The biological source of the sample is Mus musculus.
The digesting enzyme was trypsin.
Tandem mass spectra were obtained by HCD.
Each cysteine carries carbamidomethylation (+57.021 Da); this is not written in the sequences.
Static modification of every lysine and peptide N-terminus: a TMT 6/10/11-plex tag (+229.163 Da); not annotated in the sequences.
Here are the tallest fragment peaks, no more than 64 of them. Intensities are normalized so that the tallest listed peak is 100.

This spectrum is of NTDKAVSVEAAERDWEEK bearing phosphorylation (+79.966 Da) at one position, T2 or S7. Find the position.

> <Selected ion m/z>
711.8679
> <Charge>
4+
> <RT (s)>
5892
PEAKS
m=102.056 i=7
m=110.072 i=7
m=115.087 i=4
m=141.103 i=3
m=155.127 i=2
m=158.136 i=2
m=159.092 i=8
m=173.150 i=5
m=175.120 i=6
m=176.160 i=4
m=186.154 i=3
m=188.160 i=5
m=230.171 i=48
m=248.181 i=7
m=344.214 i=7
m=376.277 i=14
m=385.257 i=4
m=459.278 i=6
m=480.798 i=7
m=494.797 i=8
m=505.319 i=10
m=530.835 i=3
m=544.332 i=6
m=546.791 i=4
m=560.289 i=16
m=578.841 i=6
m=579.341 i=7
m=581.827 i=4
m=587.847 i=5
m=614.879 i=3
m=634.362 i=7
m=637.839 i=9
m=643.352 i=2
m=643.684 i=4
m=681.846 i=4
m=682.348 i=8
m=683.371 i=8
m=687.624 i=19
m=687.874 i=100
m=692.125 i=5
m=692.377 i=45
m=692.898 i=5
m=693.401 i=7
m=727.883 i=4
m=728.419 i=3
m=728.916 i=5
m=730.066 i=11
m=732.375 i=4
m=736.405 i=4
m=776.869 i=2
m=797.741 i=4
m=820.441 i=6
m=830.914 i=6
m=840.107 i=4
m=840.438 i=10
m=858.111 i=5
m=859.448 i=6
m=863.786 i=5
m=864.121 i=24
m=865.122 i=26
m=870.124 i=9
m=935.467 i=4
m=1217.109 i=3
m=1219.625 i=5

The ions b4++ at 459.278, b5++ at 494.797 and b3 at 560.289 fit S7 and not T2. Modification site S7, peptide NTDKAVS[+79.9663]VEAAERDWEEK.

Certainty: 99%
Identified fragments: E immonium 102.056, W immonium 159.092, cleaved tag 230.171, b1 344.214, y1 376.277, b4++ 459.278, b5++ 494.797, y2 505.319, b6++ 544.332, b3 560.289, b7-H3PO4++ 578.841, b7-H3PO4++ 13C 579.341, y3 634.362, y9++ 681.846, b9-H3PO4++ 692.898, b9-H3PO4++ 13C 693.401, b10-H3PO4++ 728.419, b10-H3PO4++ 13C 728.916, y4 820.441, y5 935.467